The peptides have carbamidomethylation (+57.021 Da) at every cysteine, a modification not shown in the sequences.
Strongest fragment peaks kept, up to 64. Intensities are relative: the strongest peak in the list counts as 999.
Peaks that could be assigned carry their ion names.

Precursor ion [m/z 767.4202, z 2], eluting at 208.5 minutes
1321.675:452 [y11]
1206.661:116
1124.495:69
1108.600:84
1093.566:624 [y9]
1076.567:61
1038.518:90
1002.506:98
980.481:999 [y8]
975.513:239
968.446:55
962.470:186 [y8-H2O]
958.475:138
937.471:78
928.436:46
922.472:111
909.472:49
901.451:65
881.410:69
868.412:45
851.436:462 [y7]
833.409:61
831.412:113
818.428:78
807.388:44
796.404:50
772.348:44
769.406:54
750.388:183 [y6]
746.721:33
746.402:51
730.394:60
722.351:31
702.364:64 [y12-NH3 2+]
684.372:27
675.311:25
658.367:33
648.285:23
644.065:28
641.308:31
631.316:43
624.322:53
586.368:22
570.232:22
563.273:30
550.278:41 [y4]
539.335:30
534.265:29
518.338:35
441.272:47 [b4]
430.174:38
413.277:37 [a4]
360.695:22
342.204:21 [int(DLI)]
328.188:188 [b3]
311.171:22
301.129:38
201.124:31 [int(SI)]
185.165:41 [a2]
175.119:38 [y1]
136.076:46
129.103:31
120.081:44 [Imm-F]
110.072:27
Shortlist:
* IVDLIETSINNFR | secure
Molecular formula: C68H112N18O22
Monoisotopic mass: 1532.8199 Da
Mass error: +3.9 ppm
Organism: Toxoplasma gondii
Stretches of unproven order: I1-V2, S8-I9, N10-F12

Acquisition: The study's record names Homo sapiens and Toxoplasma gondii RH. Sample details: strain: RH AP2XII-1 mAID / AP2XI-2 mAID; material: infected human foreskin fibroblast cells; genotype: AP2XII-1 and AP2XI-2 conditional double knockdown (auxin-inducible degron); treatment: indole-3-acetic acid (AP2 depletion); time: 48 h; medium: DMEM with 10% fetal bovine serum. The protease used was trypsin. Measured on Q Exactive HF.